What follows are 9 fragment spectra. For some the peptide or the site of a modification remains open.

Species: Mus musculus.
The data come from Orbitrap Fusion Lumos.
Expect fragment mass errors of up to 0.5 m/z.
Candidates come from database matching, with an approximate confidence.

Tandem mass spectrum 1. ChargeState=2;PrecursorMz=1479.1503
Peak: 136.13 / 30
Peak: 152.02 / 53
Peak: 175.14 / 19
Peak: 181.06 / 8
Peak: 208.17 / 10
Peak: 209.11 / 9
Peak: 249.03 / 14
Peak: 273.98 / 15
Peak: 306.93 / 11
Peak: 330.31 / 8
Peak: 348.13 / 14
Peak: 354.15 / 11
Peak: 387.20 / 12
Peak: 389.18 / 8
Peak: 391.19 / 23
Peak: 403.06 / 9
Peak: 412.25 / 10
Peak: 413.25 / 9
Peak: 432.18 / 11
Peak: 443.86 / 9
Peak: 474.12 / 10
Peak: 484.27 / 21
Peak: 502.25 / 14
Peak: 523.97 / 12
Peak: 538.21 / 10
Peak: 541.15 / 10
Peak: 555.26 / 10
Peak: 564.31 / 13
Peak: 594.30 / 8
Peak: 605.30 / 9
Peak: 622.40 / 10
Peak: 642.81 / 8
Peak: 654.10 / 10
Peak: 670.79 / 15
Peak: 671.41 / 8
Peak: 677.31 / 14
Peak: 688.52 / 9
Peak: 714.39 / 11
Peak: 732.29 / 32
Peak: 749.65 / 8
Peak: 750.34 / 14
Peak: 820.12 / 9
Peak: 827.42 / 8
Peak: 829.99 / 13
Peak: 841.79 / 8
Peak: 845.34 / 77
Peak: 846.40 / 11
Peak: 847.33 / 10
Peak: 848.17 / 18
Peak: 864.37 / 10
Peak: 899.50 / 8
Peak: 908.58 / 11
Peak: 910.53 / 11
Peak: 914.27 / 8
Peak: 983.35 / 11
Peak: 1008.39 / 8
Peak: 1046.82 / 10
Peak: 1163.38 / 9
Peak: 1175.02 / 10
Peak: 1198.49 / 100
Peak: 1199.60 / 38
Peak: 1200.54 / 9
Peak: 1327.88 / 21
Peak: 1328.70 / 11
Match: no confident match
Neutral mass: 2956.286 Da

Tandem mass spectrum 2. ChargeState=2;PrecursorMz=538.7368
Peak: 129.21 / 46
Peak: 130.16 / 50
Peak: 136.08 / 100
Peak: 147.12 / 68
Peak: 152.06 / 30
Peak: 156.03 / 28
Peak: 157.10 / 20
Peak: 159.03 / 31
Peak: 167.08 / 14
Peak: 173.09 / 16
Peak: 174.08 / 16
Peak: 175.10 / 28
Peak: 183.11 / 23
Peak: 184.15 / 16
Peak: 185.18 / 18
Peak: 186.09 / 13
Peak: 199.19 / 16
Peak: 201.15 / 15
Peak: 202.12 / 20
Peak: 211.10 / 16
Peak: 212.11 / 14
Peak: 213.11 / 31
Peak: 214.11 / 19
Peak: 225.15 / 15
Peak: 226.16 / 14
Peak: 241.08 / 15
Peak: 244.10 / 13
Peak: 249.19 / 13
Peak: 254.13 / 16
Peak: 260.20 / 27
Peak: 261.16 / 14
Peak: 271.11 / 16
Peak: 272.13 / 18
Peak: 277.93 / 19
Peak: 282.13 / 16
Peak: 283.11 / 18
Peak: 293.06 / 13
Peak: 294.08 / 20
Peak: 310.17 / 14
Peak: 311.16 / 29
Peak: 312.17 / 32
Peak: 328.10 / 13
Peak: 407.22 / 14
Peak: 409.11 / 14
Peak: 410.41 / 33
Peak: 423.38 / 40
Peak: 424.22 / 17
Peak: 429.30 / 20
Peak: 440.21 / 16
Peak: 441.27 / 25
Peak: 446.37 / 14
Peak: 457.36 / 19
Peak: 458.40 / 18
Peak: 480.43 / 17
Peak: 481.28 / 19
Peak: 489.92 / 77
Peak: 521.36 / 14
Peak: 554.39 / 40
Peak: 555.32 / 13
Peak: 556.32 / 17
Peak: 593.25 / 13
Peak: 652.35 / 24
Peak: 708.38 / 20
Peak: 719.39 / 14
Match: S[Phospho]NSGLDYIK - 0.80 / SNS[Phospho]GLDYIK - 0.15
Neutral mass: 1075.459 Da
Peak identities (best match):
Peak: 129.21 / 46 "y1-H2O"
Peak: 130.16 / 50 "?"
Peak: 136.08 / 100 "Imm-Y"
Peak: 147.12 / 68 "y1"
Peak: 152.06 / 30 "?"
Peak: 156.03 / 28 "?"
Peak: 157.10 / 20 "?"
Peak: 159.03 / 31 "?"
Peak: 167.08 / 14 "?"
Peak: 173.09 / 16 "?"
Peak: 174.08 / 16 "?"
Peak: 175.10 / 28 "?"
Peak: 183.11 / 23 "?"
Peak: 184.15 / 16 "?"
Peak: 185.18 / 18 "?"
Peak: 186.09 / 13 "?"
Peak: 199.19 / 16 "?"
Peak: 201.15 / 15 "?"
Peak: 202.12 / 20 "?"
Peak: 211.10 / 16 "?"
Peak: 212.11 / 14 "?"
Peak: 213.11 / 31 "?"
Peak: 214.11 / 19 "?"
Peak: 225.15 / 15 "?"
Peak: 226.16 / 14 "?"
Peak: 241.08 / 15 "?"
Peak: 244.10 / 13 "?"
Peak: 249.19 / 13 "?"
Peak: 254.13 / 16 "a2"
Peak: 260.20 / 27 "y2"
Peak: 261.16 / 14 "?"
Peak: 271.11 / 16 "b3-H3PO4"
Peak: 272.13 / 18 "?"
Peak: 277.93 / 19 "?"
Peak: 282.13 / 16 "b2"
Peak: 283.11 / 18 "?"
Peak: 293.06 / 13 "?"
Peak: 294.08 / 20 "?"
Peak: 310.17 / 14 "?"
Peak: 311.16 / 29 "?"
Peak: 312.17 / 32 "?"
Peak: 328.10 / 13 "b4-H3PO4"
Peak: 407.22 / 14 "?"
Peak: 409.11 / 14 "b4-NH3"
Peak: 410.41 / 33 "?"
Peak: 423.38 / 40 "y3"
Peak: 424.22 / 17 "?"
Peak: 429.30 / 20 "?"
Peak: 440.21 / 16 "?"
Peak: 441.27 / 25 "b5-H3PO4"
Peak: 446.37 / 14 "?"
Peak: 457.36 / 19 "?"
Peak: 458.40 / 18 "?"
Peak: 480.43 / 17 "?"
Peak: 481.28 / 19 "?"
Peak: 489.92 / 77 "p-H3PO4(2+)"
Peak: 521.36 / 14 "?"
Peak: 554.39 / 40 "?"
Peak: 555.32 / 13 "?"
Peak: 556.32 / 17 "b6-H3PO4"
Peak: 593.25 / 13 "?"
Peak: 652.35 / 24 "?"
Peak: 708.38 / 20 "y6"
Peak: 719.39 / 14 "b7-H3PO4"

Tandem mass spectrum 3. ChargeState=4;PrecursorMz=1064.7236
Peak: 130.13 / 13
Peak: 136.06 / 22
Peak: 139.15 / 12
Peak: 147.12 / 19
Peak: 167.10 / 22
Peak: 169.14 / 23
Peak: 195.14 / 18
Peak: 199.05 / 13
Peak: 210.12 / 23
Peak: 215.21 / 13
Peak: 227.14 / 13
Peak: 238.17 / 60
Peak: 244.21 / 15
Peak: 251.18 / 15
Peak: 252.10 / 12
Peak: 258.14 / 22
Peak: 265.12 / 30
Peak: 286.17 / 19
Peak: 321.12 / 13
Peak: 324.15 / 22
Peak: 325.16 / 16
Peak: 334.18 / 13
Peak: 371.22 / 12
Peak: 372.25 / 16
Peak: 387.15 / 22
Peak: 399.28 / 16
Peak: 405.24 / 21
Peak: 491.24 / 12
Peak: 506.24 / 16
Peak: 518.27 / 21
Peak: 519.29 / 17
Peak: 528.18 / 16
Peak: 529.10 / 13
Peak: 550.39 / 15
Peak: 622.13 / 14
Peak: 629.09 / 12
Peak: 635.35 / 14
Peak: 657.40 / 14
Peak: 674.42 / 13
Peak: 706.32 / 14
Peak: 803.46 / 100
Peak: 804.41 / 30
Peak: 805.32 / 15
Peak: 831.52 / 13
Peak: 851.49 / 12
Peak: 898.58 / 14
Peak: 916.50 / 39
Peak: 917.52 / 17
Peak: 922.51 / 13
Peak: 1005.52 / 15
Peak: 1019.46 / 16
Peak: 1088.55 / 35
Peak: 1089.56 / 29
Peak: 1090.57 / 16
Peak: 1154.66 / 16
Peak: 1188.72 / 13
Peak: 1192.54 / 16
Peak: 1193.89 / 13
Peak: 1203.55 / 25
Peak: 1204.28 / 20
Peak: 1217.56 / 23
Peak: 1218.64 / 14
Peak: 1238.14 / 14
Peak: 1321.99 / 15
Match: unassigned
Neutral mass: 4254.865 Da

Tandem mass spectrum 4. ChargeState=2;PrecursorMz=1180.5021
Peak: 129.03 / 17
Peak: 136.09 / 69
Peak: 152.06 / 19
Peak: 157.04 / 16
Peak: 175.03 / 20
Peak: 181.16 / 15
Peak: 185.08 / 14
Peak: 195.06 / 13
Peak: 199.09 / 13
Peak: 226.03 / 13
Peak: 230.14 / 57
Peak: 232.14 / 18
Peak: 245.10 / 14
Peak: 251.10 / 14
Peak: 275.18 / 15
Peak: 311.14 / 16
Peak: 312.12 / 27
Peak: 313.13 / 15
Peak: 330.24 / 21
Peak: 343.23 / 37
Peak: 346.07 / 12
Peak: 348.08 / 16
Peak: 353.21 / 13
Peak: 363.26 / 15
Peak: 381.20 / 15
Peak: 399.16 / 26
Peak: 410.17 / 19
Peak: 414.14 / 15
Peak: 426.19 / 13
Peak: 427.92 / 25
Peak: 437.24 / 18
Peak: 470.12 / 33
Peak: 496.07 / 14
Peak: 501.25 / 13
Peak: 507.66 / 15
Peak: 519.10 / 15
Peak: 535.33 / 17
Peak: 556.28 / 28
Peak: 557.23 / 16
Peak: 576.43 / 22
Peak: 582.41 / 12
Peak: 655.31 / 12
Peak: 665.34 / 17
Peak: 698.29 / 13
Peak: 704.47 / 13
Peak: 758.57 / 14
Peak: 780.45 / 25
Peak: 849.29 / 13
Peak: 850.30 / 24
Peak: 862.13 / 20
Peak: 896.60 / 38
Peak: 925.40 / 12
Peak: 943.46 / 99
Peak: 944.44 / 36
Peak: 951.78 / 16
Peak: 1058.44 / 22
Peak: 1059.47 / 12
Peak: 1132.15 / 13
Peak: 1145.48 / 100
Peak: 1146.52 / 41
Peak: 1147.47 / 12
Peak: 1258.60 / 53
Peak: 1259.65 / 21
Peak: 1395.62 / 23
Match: NDLQS[Phospho]PTEHISDYGFGGVMGR - 0.85 / NDLQSPT[Phospho]EHISDYGFGGVMGR - 0.15
Intensity explained: 53%
Neutral mass: 2358.990 Da
Residues the ladder does not order: N1-D2, Q4-S5, P6-E8, G14-F15, G16-V18
Peak identities (best match):
Peak: 129.03 / 17 "?"
Peak: 136.09 / 69 "Imm-Y"
Peak: 152.06 / 19 "?"
Peak: 157.04 / 16 "y1-H2O"
Peak: 175.03 / 20 "y1"
Peak: 181.16 / 15 "?"
Peak: 185.08 / 14 "?"
Peak: 195.06 / 13 "?"
Peak: 199.09 / 13 "?"
Peak: 226.03 / 13 "?"
Peak: 230.14 / 57 "b2"
Peak: 232.14 / 18 "y2"
Peak: 245.10 / 14 "?"
Peak: 251.10 / 14 "?"
Peak: 275.18 / 15 "?"
Peak: 311.14 / 16 "?"
Peak: 312.12 / 27 "?"
Peak: 313.13 / 15 "?"
Peak: 330.24 / 21 "?"
Peak: 343.23 / 37 "b3"
Peak: 346.07 / 12 "?"
Peak: 348.08 / 16 "?"
Peak: 353.21 / 13 "?"
Peak: 363.26 / 15 "y3"
Peak: 381.20 / 15 "?"
Peak: 399.16 / 26 "?"
Peak: 410.17 / 19 "?"
Peak: 414.14 / 15 "?"
Peak: 426.19 / 13 "?"
Peak: 427.92 / 25 "?"
Peak: 437.24 / 18 "?"
Peak: 470.12 / 33 "?"
Peak: 496.07 / 14 "?"
Peak: 501.25 / 13 "y5-H2O"
Peak: 507.66 / 15 "?"
Peak: 519.10 / 15 "?"
Peak: 535.33 / 17 "?"
Peak: 556.28 / 28 "?"
Peak: 557.23 / 16 "?"
Peak: 576.43 / 22 "y6"
Peak: 582.41 / 12 "?"
Peak: 655.31 / 12 "?"
Peak: 665.34 / 17 "?"
Peak: 698.29 / 13 "y13(2+)"
Peak: 704.47 / 13 "?"
Peak: 758.57 / 14 "?"
Peak: 780.45 / 25 "y8"
Peak: 849.29 / 13 "?"
Peak: 850.30 / 24 "?"
Peak: 862.13 / 20 "y16(2+)"
Peak: 896.60 / 38 "y17-H3PO4(2+)"
Peak: 925.40 / 12 "y9-H2O"
Peak: 943.46 / 99 "y9"
Peak: 944.44 / 36 "y9 13C"
Peak: 951.78 / 16 "?"
Peak: 1058.44 / 22 "y10"
Peak: 1059.47 / 12 "y10 13C"
Peak: 1132.15 / 13 "?"
Peak: 1145.48 / 100 "y11"
Peak: 1146.52 / 41 "y11 13C"
Peak: 1147.47 / 12 "?"
Peak: 1258.60 / 53 "y12"
Peak: 1259.65 / 21 "y12 13C"
Peak: 1395.62 / 23 "y13"

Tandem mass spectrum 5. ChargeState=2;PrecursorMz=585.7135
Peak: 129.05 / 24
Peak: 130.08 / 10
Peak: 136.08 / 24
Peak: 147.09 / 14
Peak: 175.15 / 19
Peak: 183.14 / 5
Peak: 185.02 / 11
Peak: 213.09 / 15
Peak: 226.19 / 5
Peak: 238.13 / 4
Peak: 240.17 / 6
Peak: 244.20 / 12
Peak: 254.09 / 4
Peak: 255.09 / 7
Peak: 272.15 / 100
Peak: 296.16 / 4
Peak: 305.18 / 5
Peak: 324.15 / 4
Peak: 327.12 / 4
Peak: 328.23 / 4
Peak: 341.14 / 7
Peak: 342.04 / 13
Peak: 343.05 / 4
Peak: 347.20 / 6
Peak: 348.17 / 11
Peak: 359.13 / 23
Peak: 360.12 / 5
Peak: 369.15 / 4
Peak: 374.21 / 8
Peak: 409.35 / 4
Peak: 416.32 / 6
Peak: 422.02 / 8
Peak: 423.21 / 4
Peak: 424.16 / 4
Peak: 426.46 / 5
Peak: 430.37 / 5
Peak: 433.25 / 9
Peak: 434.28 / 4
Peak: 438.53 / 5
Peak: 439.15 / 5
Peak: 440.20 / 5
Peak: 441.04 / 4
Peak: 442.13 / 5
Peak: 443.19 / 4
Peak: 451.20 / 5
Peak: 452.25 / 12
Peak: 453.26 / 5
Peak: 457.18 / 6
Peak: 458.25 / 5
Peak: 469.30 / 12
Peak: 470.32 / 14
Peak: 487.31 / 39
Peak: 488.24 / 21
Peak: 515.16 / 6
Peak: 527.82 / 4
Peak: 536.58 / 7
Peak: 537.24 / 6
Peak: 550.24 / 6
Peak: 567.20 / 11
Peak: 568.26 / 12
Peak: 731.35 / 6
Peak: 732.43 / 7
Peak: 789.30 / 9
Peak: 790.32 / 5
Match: unassigned
Neutral mass: 1169.412 Da

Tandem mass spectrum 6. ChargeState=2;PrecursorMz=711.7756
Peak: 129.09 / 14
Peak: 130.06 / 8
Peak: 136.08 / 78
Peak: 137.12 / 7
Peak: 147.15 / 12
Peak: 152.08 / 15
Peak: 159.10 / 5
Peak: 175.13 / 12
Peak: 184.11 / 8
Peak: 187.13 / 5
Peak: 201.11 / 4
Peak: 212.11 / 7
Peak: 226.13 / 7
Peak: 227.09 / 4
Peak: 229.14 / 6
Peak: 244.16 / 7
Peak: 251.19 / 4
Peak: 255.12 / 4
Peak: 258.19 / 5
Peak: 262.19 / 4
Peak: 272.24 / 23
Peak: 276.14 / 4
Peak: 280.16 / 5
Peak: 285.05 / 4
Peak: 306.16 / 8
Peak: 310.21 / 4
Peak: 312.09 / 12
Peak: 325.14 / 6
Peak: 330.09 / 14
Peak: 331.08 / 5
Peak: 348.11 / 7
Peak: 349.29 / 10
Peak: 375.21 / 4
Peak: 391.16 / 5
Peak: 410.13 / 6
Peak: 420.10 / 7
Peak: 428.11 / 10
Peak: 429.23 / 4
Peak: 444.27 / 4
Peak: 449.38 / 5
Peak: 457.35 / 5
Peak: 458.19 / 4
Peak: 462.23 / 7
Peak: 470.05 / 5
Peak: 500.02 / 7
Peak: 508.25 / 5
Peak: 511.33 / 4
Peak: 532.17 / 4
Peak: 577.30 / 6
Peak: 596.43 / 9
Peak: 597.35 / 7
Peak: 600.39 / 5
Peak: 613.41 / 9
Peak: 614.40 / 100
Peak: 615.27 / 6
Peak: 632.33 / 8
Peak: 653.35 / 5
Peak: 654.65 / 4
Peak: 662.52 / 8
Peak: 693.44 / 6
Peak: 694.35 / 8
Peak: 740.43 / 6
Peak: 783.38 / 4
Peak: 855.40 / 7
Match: NNAS[Phospho]TDYDLSDK - 0.85 / NNAST[Phospho]DYDLSDK - 0.15
Intensity explained: 34%
Neutral mass: 1421.537 Da
Residues the ladder does not order: A3-T5
Peak identities (best match):
Peak: 129.09 / 14 "y1-H2O"
Peak: 130.06 / 8 "?"
Peak: 136.08 / 78 "Imm-Y"
Peak: 137.12 / 7 "?"
Peak: 147.15 / 12 "y1"
Peak: 152.08 / 15 "?"
Peak: 159.10 / 5 "?"
Peak: 175.13 / 12 "?"
Peak: 184.11 / 8 "?"
Peak: 187.13 / 5 "?"
Peak: 201.11 / 4 "a2"
Peak: 212.11 / 7 "b2-NH3"
Peak: 226.13 / 7 "?"
Peak: 227.09 / 4 "?"
Peak: 229.14 / 6 "b2"
Peak: 244.16 / 7 "y2-H2O"
Peak: 251.19 / 4 "?"
Peak: 255.12 / 4 "?"
Peak: 258.19 / 5 "?"
Peak: 262.19 / 4 "y2"
Peak: 272.24 / 23 "a3"
Peak: 276.14 / 4 "?"
Peak: 280.16 / 5 "?"
Peak: 285.05 / 4 "?"
Peak: 306.16 / 8 "?"
Peak: 310.21 / 4 "?"
Peak: 312.09 / 12 "?"
Peak: 325.14 / 6 "?"
Peak: 330.09 / 14 "?"
Peak: 331.08 / 5 "?"
Peak: 348.11 / 7 "?"
Peak: 349.29 / 10 "y3"
Peak: 375.21 / 4 "?"
Peak: 391.16 / 5 "?"
Peak: 410.13 / 6 "?"
Peak: 420.10 / 7 "?"
Peak: 428.11 / 10 "y7(2+)"
Peak: 429.23 / 4 "?"
Peak: 444.27 / 4 "y4-H2O"
Peak: 449.38 / 5 "?"
Peak: 457.35 / 5 "?"
Peak: 458.19 / 4 "?"
Peak: 462.23 / 7 "y4"
Peak: 470.05 / 5 "?"
Peak: 500.02 / 7 "?"
Peak: 508.25 / 5 "?"
Peak: 511.33 / 4 "?"
Peak: 532.17 / 4 "?"
Peak: 577.30 / 6 "y5"
Peak: 596.43 / 9 "?"
Peak: 597.35 / 7 "?"
Peak: 600.39 / 5 "?"
Peak: 613.41 / 9 "?"
Peak: 614.40 / 100 "?"
Peak: 615.27 / 6 "?"
Peak: 632.33 / 8 "?"
Peak: 653.35 / 5 "?"
Peak: 654.65 / 4 "?"
Peak: 662.52 / 8 "?"
Peak: 693.44 / 6 "?"
Peak: 694.35 / 8 "?"
Peak: 740.43 / 6 "y6"
Peak: 783.38 / 4 "?"
Peak: 855.40 / 7 "y7"

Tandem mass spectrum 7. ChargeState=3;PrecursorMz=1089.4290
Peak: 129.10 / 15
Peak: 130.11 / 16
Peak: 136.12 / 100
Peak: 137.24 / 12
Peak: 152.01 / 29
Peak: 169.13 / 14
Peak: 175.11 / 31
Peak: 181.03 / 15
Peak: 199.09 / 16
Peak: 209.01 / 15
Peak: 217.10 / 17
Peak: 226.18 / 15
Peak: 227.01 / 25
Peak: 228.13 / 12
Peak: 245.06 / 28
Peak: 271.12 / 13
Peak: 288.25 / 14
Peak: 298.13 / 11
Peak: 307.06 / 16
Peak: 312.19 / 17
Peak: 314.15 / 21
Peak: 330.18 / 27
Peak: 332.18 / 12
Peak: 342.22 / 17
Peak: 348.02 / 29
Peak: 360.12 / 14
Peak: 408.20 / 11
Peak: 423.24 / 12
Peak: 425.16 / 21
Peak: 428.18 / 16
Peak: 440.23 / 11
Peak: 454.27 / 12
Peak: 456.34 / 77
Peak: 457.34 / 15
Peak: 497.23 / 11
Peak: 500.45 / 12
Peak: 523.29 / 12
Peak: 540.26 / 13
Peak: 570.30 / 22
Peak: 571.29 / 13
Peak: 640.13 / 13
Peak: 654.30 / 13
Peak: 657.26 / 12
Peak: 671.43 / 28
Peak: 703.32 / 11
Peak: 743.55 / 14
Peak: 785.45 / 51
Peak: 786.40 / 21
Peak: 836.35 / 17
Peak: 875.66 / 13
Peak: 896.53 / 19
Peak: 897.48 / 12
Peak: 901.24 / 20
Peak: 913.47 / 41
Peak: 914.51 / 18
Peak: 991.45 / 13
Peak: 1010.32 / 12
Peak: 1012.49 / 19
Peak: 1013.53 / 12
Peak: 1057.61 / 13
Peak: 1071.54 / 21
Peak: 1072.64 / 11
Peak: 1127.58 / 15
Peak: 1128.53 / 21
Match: unidentified
Neutral mass: 3265.265 Da

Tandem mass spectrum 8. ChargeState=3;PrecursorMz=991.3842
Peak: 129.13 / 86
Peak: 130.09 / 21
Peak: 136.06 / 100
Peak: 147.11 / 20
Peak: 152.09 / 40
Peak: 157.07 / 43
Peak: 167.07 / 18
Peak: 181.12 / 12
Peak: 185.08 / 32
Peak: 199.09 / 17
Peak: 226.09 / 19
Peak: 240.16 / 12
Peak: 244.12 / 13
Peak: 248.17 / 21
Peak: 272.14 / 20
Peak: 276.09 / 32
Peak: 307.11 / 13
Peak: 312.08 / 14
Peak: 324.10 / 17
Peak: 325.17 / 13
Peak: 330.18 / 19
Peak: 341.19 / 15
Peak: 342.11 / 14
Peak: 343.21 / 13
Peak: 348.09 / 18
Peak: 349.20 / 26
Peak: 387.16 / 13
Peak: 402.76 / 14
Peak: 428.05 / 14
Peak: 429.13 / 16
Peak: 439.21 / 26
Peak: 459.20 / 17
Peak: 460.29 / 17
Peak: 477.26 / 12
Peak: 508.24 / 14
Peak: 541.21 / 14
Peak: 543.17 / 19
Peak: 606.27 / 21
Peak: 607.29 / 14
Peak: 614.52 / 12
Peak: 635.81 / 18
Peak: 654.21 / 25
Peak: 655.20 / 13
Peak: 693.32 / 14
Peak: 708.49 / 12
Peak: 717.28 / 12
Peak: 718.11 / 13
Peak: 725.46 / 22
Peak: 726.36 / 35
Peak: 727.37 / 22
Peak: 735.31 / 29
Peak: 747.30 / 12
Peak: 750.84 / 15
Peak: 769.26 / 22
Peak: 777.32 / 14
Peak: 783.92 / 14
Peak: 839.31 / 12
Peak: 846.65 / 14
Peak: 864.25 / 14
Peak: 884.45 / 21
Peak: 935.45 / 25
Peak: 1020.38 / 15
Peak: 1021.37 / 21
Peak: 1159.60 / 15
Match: no peptide assigned
Neutral mass: 2971.131 Da

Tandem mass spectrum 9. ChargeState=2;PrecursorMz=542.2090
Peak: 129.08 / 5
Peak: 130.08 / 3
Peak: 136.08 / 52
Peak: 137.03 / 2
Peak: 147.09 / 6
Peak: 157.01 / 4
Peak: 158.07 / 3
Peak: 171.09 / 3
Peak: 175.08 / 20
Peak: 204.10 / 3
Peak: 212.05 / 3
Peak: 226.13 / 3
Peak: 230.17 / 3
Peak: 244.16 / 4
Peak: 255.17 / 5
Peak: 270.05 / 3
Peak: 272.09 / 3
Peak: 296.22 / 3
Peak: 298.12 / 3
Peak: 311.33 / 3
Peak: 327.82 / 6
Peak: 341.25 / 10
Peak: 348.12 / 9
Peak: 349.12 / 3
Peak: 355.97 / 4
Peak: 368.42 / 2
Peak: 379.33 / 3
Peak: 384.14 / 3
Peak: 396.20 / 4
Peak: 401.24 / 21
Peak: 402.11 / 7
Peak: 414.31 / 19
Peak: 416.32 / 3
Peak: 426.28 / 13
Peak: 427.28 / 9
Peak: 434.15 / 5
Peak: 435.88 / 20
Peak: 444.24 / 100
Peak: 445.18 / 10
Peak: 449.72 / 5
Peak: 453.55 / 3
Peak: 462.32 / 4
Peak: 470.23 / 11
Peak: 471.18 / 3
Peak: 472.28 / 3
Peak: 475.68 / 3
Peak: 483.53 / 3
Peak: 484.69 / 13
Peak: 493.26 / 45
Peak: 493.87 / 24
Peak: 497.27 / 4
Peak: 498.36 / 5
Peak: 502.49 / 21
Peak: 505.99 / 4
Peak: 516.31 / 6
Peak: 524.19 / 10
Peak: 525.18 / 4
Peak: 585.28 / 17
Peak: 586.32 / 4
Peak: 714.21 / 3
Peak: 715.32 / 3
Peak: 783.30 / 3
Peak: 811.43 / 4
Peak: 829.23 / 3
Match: no peptide assigned
Neutral mass: 1082.403 Da